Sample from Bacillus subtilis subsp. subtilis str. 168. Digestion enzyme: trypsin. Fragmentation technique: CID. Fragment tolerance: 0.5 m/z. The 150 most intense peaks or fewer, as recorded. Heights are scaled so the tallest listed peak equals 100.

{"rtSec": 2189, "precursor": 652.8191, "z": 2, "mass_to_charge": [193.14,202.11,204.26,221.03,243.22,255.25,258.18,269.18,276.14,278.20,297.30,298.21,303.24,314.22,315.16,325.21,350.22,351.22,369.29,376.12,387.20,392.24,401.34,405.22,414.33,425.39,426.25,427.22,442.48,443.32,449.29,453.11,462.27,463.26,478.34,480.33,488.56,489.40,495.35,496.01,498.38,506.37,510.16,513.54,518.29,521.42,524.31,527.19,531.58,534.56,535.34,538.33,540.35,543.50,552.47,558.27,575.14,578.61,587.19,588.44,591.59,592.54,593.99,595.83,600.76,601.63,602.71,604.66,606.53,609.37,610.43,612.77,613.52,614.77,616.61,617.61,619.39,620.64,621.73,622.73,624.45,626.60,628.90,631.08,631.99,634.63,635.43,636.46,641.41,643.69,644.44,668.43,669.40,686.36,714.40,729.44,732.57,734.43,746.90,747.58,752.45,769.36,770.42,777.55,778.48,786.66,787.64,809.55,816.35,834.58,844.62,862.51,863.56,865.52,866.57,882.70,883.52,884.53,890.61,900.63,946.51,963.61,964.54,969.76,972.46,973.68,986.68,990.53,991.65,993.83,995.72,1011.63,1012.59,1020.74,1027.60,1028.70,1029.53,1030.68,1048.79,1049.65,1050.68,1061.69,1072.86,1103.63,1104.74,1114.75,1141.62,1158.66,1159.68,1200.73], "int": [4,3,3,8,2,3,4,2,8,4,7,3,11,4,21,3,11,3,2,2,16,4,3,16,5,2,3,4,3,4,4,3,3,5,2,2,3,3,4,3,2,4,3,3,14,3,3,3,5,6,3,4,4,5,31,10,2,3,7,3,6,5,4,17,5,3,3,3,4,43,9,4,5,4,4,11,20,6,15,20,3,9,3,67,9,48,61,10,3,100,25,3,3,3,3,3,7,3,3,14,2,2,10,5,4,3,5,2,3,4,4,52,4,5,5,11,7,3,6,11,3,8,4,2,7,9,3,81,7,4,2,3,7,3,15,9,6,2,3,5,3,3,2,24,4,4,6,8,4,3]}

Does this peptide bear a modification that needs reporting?
No, there is none to report.

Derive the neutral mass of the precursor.
Multiplying (m/z − 1.00728) by 2 gives a neutral mass of 1303.624 Da.

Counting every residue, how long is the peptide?
Its length is 11 residues.

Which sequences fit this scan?
NSLQDQTLEEK [99%]

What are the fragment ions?
b2 (202.11), y2-H2O (258.18), y2 (276.14), b3-H2O (297.30), b3 (315.16), y3-H2O (387.20), y3 (405.22), b4-NH3 (426.25), b4 (443.32), y4 (518.29), y9(2+) (552.47), b5 (558.27), y10(2+) (595.83), y5 (619.39), p-H2O(2+) (643.69), b6 (686.36), y6-H2O (729.44), y6 (747.58), b7-H2O (769.36), b7-NH3 (770.42), y7 (862.51), y7 13C (863.56), b8 (900.63), y8 (990.53), y8 13C (991.65), y9 (1103.63), y9 13C (1104.74), b10 (1158.66), b10 13C (1159.68)

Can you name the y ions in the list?
y2, y3, y4, y5, y6, y7, y8, y9 and y10.

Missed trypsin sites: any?
No site was missed.

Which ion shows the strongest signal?
Ion: p-H2O(2+). m/z: 643.69. Corresponds to the whole peptide after loss of water.